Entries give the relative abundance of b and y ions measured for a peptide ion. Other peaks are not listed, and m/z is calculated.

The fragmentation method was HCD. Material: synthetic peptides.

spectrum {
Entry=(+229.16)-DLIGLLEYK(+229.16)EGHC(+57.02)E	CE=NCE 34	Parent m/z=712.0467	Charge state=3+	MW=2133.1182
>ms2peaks
* 308.09/49 [y2]
* 345.20/15 [b1]
* 445.15/25 [y3]
* 458.28/22 [b2]
* 494.74/6 [y6^2]
* 502.17/16 [y4]
* 571.37/23 [b3]
* 576.27/19 [y7^2]
* 628.39/62 [b4]
* 631.21/15 [y5]
* 640.79/5 [y8^2]
* 741.47/65 [b5]
* 752.46/48 [b9^2]
* 782.39/6 [y11^2]
* 816.98/58 [b10^2]
* 845.49/100 [b11^2]
* 854.55/24 [b6]
* 914.02/29 [b12^2]
* 983.60/24 [b7]
* 988.47/19 [y6]
* 1146.66/5 [b8]
* 1151.54/16 [y7]
* 1280.58/8 [y8]
}

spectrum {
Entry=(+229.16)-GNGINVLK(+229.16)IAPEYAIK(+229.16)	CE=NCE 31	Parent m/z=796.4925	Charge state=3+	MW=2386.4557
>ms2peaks
* 287.19/1 [b1]
* 376.28/19 [y1]
* 401.23/2 [b2]
* 458.26/1 [b3]
* 475.28/2 [y6^2]
* 489.36/7 [y2]
* 510.80/1 [y7^2]
* 560.40/6 [y3]
* 571.34/3 [b4]
* 627.90/37 [b8^2]
* 684.44/50 [b9^2]
* 685.38/2 [b5]
* 719.96/100 [b10^2]
* 723.46/8 [y4]
* 745.97/7 [y9^2]
* 784.45/6 [b6]
* 802.51/5 [y10^2]
* 833.01/9 [b12^2]
* 852.05/2 [y11^2]
* 852.50/5 [y5]
* 897.54/5 [b7]
* 909.07/6 [y12^2]
* 914.54/7 [b13^2]
* 949.56/60 [y6]
* 950.06/10 [b14^2]
* 994.12/2 [y14^2]
* 1006.60/7 [b15^2]
* 1020.59/23 [y7]
* 1051.14/2 [y15^2]
* 1133.68/10 [y8]
* 1254.79/1 [b8]
* 1367.88/2 [b9]
* 1438.91/2 [b10]
* 1490.93/2 [y9]
}

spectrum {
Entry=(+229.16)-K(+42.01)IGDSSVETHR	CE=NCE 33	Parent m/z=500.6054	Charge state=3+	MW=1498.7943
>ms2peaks
* 175.12/17 [y1]
* 200.64/3 [b1^2]
* 207.12/4 [y3^2]
* 257.18/2 [b2^2]
* 271.64/6 [y4^2]
* 285.69/7 [b3^2]
* 312.18/11 [y2]
* 321.17/16 [y5^2]
* 343.21/14 [b4^2]
* 364.69/12 [y6^2]
* 386.72/14 [b5^2]
* 400.28/28 [b1]
* 408.20/17 [y7^2]
* 413.23/43 [y3]
* 465.72/3 [y8^2]
* 513.36/27 [b2]
* 542.27/100 [y4]
* 570.38/18 [b3]
* 641.34/46 [y5]
* 685.41/46 [b4]
* 728.37/26 [y6]
* 772.44/18 [b5]
* 815.40/13 [y7]
* 859.47/34 [b6]
* 930.43/2 [y8]
* 958.54/6 [b7]
* 987.45/2 [y9]
* 1087.58/3 [b8]
}

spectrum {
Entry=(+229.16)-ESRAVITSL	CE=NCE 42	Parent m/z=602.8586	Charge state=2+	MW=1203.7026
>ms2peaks
* 132.10/29 [y1]
* 219.13/52 [y2]
* 320.18/8 [y3]
* 337.20/34 [b4^2]
* 359.21/26 [b1]
* 386.73/54 [b5^2]
* 443.27/26 [b6^2]
* 446.24/9 [b2]
* 493.80/24 [b7^2]
* 537.31/25 [b8^2]
* 602.35/14 [b3]
* 603.37/100 [y6]
* 673.38/6 [b4]
* 759.47/1 [y7]
* 772.45/14 [b5]
* 846.50/27 [y8]
* 885.54/6 [b6]
* 986.58/2 [b7]
}

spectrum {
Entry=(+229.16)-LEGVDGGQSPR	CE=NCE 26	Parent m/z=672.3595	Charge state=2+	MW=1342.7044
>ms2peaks
* 175.12/4 [y1]
* 272.17/8 [y2]
* 343.25/19 [b1]
* 359.20/3 [y3]
* 472.30/25 [b2]
* 529.32/3 [b3]
* 601.31/100 [y6]
* 628.39/10 [b4]
* 716.33/8 [y7]
* 743.41/88 [b5]
* 800.44/3 [b6]
* 815.40/2 [y8]
* 857.46/3 [b7]
* 872.42/23 [y9]
* 985.52/12 [b8]
* 1001.46/21 [y10]
* 1072.55/19 [b9]
* 1169.60/3 [b10]
}

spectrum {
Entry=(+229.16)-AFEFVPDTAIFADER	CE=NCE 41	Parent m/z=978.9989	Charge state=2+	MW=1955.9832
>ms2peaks
* 175.12/34 [y1]
* 301.21/41 [b1]
* 304.16/100 [y2]
* 419.19/4 [y3]
* 448.28/21 [b2]
* 490.23/3 [y4]
* 577.32/61 [b3]
* 637.29/3 [y5]
* 724.39/38 [b4]
* 750.38/2 [y6]
* 821.42/2 [y7]
* 823.46/24 [b5]
* 922.46/19 [y8]
* 1035.53/2 [b7]
* 1037.49/1 [y9]
* 1134.54/9 [y10]
* 1136.58/1 [b8]
* 1207.62/1 [b9]
* 1233.61/2 [y11]
* 1380.68/1 [y12]
}

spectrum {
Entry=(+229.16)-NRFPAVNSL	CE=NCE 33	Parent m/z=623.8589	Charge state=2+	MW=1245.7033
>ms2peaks
* 132.10/9 [y1]
* 219.13/41 [y2]
* 333.18/16 [y3]
* 344.21/7 [b1]
* 372.72/6 [b4^2]
* 408.24/31 [b5^2]
* 432.25/3 [y4]
* 457.77/40 [b6^2]
* 500.31/18 [b2]
* 514.80/100 [b7^2]
* 558.31/77 [b8^2]
* 600.34/20 [y6]
* 647.38/14 [b3]
* 747.40/5 [y7]
* 815.47/9 [b5]
* 903.50/2 [y8]
* 914.54/15 [b6]
* 1028.58/9 [b7]
* 1115.62/1 [b8]
}